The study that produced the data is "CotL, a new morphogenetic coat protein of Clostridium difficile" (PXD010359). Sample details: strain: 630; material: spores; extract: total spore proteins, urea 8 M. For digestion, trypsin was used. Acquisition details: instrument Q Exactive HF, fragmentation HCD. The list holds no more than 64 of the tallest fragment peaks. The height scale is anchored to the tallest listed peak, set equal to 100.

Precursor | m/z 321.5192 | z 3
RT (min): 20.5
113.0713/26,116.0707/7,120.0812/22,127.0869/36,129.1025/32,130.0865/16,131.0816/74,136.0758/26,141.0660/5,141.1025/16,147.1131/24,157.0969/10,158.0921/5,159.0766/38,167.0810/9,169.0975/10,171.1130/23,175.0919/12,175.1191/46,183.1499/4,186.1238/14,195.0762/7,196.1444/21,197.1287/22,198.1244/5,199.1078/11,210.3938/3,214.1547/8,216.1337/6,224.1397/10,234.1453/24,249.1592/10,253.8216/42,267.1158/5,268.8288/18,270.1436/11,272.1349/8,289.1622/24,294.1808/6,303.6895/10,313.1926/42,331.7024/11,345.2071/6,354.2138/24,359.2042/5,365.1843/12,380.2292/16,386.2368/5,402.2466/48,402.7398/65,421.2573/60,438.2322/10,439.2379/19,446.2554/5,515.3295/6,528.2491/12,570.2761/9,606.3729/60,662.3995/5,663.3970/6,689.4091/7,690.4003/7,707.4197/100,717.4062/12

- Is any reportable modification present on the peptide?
  Yes: carbamidomethylation on K5.

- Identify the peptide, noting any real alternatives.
  ASPTK[Carbamidomethyl]VFR
Reliability: probable

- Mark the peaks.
  immonium F 120.0812; a2 131.0816; b2-H2O 141.0660; y1-NH3 158.0921; b2 159.0766; internal PT-CO 171.1130; y1 175.1191; internal PT 199.1078; y6 3+ 268.8288; y4 2+ 303.6895; y5-H2O 2+ 345.2071; y5 2+ 354.2138; internal TK[Carbamidomethyl]V 386.2368; y6 2+ 402.7398; y3 421.2573; y7 2+ 446.2554; y4 606.3729; y5-H2O 689.4091; y5-NH3 690.4003; y5 707.4197